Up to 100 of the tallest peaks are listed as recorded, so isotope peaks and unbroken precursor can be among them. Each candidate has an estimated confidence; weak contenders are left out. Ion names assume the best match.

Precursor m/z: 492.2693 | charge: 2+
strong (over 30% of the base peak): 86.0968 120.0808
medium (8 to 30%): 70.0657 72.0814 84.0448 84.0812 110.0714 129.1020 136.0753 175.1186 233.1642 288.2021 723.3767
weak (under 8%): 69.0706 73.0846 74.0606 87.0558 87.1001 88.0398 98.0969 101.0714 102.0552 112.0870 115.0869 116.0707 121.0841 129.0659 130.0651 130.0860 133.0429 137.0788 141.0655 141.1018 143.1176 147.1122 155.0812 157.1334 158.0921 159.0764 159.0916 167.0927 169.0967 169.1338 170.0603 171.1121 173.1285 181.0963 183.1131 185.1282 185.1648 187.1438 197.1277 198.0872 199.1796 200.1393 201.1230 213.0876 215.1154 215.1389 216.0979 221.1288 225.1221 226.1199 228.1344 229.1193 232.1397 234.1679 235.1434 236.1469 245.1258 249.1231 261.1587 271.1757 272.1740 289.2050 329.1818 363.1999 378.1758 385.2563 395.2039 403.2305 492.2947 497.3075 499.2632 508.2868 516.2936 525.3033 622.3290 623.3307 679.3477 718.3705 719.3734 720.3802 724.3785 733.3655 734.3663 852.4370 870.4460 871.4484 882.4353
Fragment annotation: 175.1186 y1 +R | 232.1397 y2 +G | 395.2039 y3 +Y | 508.2868 y4 +L | 622.3290 y5 +N | 723.3767 y6 +T | 870.4460 y7 +F | 261.1587 b2 +IF | 158.0921 y1-NH3 | 215.1154 y2-NH3 | 378.1758 y3-NH3 | 852.4370 y7-H2O | 233.1642 a2 | 198.0872 internal TN-H2O | 200.1393 internal NL-CO | 216.0979 internal TN | 221.1288 internal FT-CO | 228.1344 internal NL | 249.1231 internal FT | 329.1818 internal TNL | 74.0606 imm. T | 86.0968 imm. L/I | 87.0558 imm. N | 112.0870 imm. R-NH3 | 120.0808 imm. F | 136.0753 imm. Y | 87.1001 imm. L/I 13C | 121.0841 imm. F 13C | 137.0788 imm. Y 13C | 234.1679 a2 13C | 623.3307 y5 13C | 724.3785 y6 13C | 871.4484 y7 13C
Possible identities:
1. IFTNLYGR | very high
Molecular formula: C46H70N12O12 | Calculated mass: 982.5236 Da | Error: +0.4 ppm | Explained intensity: 58% | Bonds covered: 7 of 7 | Protein: NADH dehydrogenase [ubiquinone] flavoprotein 1, mitochondrial (NDUFV1, P49821) | Residues whose order the peaks leave open: none

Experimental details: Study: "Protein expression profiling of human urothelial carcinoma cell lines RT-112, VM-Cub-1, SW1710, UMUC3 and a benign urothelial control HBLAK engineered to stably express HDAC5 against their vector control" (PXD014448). Source organism: Homo sapiens. Recorded for this sample: strain: UM-UC-3; material: cultured cells; genotype: empty vector control; health: urothelial carcinoma; medium: DMEM GlutaMAX with 10% fetal calf serum. Digestion enzyme: trypsin. Fragment spectra were generated by HCD and measured on Q Exactive.